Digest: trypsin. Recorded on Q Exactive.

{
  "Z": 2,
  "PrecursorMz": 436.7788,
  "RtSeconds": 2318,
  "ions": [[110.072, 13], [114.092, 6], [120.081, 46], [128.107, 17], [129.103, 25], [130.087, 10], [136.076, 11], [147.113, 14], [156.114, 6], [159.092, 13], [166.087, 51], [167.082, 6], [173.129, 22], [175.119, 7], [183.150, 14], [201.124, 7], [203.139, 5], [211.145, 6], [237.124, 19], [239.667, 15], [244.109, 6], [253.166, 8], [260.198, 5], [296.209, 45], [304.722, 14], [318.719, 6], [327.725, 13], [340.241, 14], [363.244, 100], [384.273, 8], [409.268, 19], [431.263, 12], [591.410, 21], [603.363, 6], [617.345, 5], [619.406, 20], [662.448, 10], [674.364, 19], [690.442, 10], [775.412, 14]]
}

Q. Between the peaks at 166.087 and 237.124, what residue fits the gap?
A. The distance between the peaks is 71.037, which fits the residue mass of alanine (A), 71.037.

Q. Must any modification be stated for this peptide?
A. No modification to report.

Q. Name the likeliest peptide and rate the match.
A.
- LRRPIAF | good, 90%

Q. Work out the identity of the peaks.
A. 166.087 y1; 237.124 y2; 603.363 y5; 318.719 b5++; 253.166 b2-NH3; 409.268 b3-NH3; 619.406 b5-NH3; 690.442 b6-NH3; 120.081 immonium F

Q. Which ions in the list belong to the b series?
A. b5.